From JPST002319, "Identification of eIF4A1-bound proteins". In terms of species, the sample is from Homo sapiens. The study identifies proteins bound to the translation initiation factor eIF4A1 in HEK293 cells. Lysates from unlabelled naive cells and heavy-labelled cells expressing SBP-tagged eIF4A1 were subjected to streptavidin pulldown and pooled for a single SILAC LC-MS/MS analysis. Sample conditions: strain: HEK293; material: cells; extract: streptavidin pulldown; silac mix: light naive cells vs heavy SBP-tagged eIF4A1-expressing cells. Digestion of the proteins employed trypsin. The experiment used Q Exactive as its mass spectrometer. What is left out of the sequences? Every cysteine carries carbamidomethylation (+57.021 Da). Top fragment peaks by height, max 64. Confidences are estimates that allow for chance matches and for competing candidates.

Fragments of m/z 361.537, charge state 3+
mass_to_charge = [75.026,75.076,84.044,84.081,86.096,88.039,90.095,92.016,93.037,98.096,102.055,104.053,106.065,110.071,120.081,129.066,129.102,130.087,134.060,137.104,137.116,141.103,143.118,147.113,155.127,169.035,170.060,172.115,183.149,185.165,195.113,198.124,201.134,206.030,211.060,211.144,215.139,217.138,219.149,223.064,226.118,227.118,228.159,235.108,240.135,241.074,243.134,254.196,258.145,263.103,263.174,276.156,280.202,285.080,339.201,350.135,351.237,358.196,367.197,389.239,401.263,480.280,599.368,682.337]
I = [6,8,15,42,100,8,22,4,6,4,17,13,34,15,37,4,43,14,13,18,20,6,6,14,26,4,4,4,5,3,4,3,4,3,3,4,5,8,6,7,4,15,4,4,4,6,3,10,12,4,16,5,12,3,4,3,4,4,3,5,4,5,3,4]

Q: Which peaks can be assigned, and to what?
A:
m/z 155.127: y1 +K(+8.01)
m/z 254.196: y2 +V
m/z 401.263: y3 +F
m/z 201.134: y3(2+)
m/z 280.202: b2 +LR(+10.01)
m/z 351.237: b3 +A
m/z 480.280: b4 +E
m/z 682.337: b6 +SD
m/z 137.116: y1-H2O
m/z 263.174: b2-NH3
m/z 350.135: internal-SDF
m/z 367.197: internal-R(+10.01)AE
m/z 84.044: E-H2O immonium
m/z 86.096: L/I immonium
m/z 88.039: D immonium
m/z 102.055: E immonium
m/z 120.081: F immonium

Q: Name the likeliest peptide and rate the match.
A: LR(+10.01)AESDFVK(+8.01)
How sure: firm, 99%

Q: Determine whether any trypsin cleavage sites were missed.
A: Count: 0.

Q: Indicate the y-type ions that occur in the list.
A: y1, y2 and y3.

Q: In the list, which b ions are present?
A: b2, b3, b4 and b6.